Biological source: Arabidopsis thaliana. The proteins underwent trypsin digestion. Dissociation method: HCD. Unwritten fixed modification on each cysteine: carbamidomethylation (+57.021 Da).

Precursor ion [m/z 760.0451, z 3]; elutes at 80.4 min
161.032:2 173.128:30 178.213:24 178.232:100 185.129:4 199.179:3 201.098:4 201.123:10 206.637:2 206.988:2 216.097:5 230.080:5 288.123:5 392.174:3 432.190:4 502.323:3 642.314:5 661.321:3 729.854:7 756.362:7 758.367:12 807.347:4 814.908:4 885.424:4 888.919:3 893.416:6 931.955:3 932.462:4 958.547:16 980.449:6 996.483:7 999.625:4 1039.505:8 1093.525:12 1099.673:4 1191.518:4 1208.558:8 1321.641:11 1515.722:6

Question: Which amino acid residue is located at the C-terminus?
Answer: R, that is, arginine.

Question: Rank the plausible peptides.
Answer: {"SISGASFIGHLDLSHNHLCGR": "99%"}

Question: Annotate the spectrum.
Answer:
a2: 173.128
b2: 201.123
int SGA: 216.097
y3: 392.174
y5: 642.314
y11++: 661.321
y12++: 729.854
y6: 756.362
y13++: 758.367
y14++: 814.908
y7: 893.416
y16++: 931.955
y16++ isotope: 932.462
y8: 980.449
y19++: 1039.505
y9: 1093.525
y10: 1208.558
y11: 1321.641
y13: 1515.722